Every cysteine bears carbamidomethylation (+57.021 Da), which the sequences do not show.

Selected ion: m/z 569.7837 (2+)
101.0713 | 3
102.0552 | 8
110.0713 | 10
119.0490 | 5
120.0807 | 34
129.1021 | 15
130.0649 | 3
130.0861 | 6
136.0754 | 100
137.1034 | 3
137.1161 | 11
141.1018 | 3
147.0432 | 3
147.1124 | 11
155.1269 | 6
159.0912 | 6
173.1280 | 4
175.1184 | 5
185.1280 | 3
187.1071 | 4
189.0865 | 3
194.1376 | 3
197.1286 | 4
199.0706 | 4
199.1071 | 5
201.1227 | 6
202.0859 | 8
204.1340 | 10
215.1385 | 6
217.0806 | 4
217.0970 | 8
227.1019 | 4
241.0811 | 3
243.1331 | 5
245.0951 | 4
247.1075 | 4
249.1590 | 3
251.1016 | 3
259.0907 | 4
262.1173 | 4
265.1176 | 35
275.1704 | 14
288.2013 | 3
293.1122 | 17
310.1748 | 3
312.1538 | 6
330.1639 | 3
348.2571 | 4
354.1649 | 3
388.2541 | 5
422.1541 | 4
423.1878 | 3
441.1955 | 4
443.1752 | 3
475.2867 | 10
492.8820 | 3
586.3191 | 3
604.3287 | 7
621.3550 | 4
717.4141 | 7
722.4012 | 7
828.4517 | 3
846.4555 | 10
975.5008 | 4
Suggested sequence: YEELQ[+0.9840]SLAGK, high
Chemical formula: C50H79N11O19 | Calculated monoisotopic mass: 1137.5554 Da | Mass error: -2.2 ppm | From protein: Keratin, type II cytoskeletal 8 (KRT8, P05787) | Protein's organism: Homo sapiens
Interpreted peaks:
101.0713 | 3 <?>
102.0552 | 8 <imm E>
110.0713 | 10 <?>
119.0490 | 5 <?>
120.0807 | 34 <?>
129.1021 | 15 <y1-H2O>
130.0649 | 3 <?>
130.0861 | 6 <y1-NH3>
136.0754 | 100 <imm Y>
137.1034 | 3 <?>
137.1161 | 11 <?>
141.1018 | 3 <?>
147.0432 | 3 <?>
147.1124 | 11 <y1>
155.1269 | 6 <?>
159.0912 | 6 <?>
173.1280 | 4 <int(SL-CO)>
175.1184 | 5 <?>
185.1280 | 3 <int(LA)>
187.1071 | 4 <y2-NH3>
189.0865 | 3 <int(Q[+0.9840]S-CO)>
194.1376 | 3 <?>
197.1286 | 4 <?>
199.0706 | 4 <int(Q[+0.9840]S-H2O)>
199.1071 | 5 <?>
201.1227 | 6 <int(SL)>
202.0859 | 8 <?>
204.1340 | 10 <y2>
215.1385 | 6 <int(EL-CO)>
217.0806 | 4 <int(Q[+0.9840]S)>
217.0970 | 8 <?>
227.1019 | 4 <?>
241.0811 | 3 <int(EE-H2O)>
243.1331 | 5 <int(EL)>
245.0951 | 4 <?>
247.1075 | 4 <?>
249.1590 | 3 <?>
251.1016 | 3 <?>
259.0907 | 4 <int(EE)>
262.1173 | 4 <?>
265.1176 | 35 <a2>
275.1704 | 14 <y3>
288.2013 | 3 <?>
293.1122 | 17 <b2>
310.1748 | 3 <?>
312.1538 | 6 <int(LQ[+0.9840]S-H2O)>
330.1639 | 3 <int(LQ[+0.9840]S)>
348.2571 | 4 <?>
354.1649 | 3 <?>
388.2541 | 5 <y4>
422.1541 | 4 <b3>
423.1878 | 3 <?>
441.1955 | 4 <?>
443.1752 | 3 <?>
475.2867 | 10 <y5>
492.8820 | 3 <?>
586.3191 | 3 <y6-H2O>
604.3287 | 7 <y6>
621.3550 | 4 <?>
717.4141 | 7 <y7>
722.4012 | 7 <?>
828.4517 | 3 <y8-H2O>
846.4555 | 10 <y8>
975.5008 | 4 <y9>

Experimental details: In terms of species, the sample is from Homo sapiens. Cleavage enzyme: trypsin. Fragmentation was done with HCD.